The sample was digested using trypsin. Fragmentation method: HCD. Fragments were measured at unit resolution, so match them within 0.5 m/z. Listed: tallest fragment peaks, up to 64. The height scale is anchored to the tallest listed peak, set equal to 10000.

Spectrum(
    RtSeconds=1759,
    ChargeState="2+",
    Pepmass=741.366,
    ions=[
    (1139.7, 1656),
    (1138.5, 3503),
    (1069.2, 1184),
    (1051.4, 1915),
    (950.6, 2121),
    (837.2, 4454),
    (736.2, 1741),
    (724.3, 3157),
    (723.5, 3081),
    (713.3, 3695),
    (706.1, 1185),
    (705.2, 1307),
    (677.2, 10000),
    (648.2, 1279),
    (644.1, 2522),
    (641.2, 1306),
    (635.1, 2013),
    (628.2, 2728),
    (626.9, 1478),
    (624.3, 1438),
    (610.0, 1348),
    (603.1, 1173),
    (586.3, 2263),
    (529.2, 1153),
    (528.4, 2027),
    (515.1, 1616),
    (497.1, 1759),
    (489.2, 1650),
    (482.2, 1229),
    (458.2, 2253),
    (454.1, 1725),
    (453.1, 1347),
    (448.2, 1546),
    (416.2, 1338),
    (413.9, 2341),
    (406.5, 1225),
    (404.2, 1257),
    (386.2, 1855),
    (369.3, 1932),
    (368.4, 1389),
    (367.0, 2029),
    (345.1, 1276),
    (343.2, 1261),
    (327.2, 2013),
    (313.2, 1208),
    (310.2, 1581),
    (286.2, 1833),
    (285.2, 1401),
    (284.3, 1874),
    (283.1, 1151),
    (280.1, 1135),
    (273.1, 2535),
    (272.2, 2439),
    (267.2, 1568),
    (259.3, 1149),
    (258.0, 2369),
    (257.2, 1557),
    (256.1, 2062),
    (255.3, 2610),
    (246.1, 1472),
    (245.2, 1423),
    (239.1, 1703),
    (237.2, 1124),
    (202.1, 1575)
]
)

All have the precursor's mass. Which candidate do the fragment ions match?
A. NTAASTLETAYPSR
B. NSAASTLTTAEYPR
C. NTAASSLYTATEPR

Answer: B
b and y ions matched to peaks: 0 for A, 10 for B and 3 for C.

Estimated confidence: 99%
Ions assigned:
* 272.2 = y2
* 635.1 = y5
* 736.2 = y6
* 837.2 = y7
* 950.6 = y8
* 1051.4 = y9
* 1138.5 = y10
* 202.1 = b2
* 273.1 = b3
* 327.2 = b4-NH3
* 515.1 = b6-NH3
* 628.2 = b7-NH3
* 245.2 = a3
* 1139.7 = y10 M+1